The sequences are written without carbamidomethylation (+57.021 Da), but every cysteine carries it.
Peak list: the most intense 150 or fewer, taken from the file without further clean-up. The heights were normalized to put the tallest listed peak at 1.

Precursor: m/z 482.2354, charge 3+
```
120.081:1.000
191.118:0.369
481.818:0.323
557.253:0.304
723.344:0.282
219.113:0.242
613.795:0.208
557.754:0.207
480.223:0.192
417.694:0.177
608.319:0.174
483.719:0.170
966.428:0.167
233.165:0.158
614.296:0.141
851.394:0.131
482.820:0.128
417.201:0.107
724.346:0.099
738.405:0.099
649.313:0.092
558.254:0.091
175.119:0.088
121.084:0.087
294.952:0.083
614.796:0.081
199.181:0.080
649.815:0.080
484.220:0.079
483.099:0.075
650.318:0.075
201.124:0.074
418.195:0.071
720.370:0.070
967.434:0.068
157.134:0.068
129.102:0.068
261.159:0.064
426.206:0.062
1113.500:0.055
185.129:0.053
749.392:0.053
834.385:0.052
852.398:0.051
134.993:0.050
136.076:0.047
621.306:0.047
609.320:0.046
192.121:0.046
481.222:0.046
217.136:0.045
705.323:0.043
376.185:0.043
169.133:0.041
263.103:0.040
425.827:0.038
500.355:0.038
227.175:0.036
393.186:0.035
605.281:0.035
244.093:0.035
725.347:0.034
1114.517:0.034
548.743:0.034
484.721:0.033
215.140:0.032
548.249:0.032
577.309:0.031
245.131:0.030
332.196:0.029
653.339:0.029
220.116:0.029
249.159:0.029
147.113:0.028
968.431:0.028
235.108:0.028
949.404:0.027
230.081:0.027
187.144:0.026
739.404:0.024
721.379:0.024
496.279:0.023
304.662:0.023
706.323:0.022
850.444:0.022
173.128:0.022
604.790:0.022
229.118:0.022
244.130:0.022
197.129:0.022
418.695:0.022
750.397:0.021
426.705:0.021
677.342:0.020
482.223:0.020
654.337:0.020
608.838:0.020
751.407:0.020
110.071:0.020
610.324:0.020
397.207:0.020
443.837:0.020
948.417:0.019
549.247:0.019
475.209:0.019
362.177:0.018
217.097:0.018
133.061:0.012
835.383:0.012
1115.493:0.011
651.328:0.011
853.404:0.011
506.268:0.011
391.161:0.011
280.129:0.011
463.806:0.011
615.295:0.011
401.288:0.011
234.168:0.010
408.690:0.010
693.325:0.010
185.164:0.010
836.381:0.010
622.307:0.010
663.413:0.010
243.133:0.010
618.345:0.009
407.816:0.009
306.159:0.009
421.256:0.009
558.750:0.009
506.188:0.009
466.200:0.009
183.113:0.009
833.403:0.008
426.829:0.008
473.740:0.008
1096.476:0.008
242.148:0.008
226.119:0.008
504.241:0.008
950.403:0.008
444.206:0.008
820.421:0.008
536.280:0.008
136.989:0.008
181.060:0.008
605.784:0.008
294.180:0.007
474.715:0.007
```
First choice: FALFDQDKSSMR
Estimated probability: 0.99
Modifications: none | Chemical formula: C63H97N17O20S | Calculated mass: 1443.6816 Da | Protein's organism: Homo sapiens
Ion assignments: y1 = 175.119; y2 = 306.159; y3 = 393.186; y4 = 480.223; y5 = 608.319; y5++ = 304.662; y6 = 723.344; y6++ = 362.177; y7++ = 426.206; y8 = 966.428; y9 = 1113.500; y9++ = 557.253; y10++ = 613.795; y11++ = 649.313; b2 = 219.113; b3 = 332.196; y7-H2O++ = 417.201; y7-NH3++ = 417.694; y8-H2O = 948.417; y8-NH3 = 949.404; y8-H2O++ = 474.715; y8-NH3++ = 475.209; y9-NH3 = 1096.476; y9-H2O++ = 548.249; y9-NH3++ = 548.743; y10-H2O++ = 604.790; y10-NH3++ = 605.281; b6-NH3 = 705.323; a2 = 191.118; int. AL-CO = 157.134; int. AL = 185.129; int. LF-CO = 233.165; int. FD-CO = 235.108; int. DQ = 244.093; int. DK = 244.130; int. LF = 261.159; int. FD = 263.103; int. LFD = 376.185; int. FDQ = 391.161; int. DKSS = 418.195; int. LFDQ = 504.241; int. FDQD = 506.188; imm F = 120.081; imm F iso1 = 121.084; a2 iso1 = 192.121; b2 iso1 = 220.116; int. LF-CO iso1 = 234.168; y7++ iso1 = 426.705; y4 iso1 = 481.222; y4 iso2 = 482.223; y9-NH3++ iso1 = 549.247; y9++ iso1 = 557.754; y9++ iso2 = 558.254; y10-NH3++ iso1 = 605.784; y5 iso1 = 609.320; y5 iso2 = 610.324; y10++ iso1 = 614.296; y10++ iso2 = 614.796; y10++ iso3 = 615.295; y11++ iso1 = 649.815; y11++ iso2 = 650.318; b6-NH3 iso1 = 706.323; y6 iso1 = 724.346; y6 iso2 = 725.347; y8-NH3 iso1 = 950.403; y8 iso1 = 967.434; y8 iso2 = 968.431

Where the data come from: Species: Homo sapiens. Digestion of the proteins employed trypsin. The data were collected using HCD fragmentation.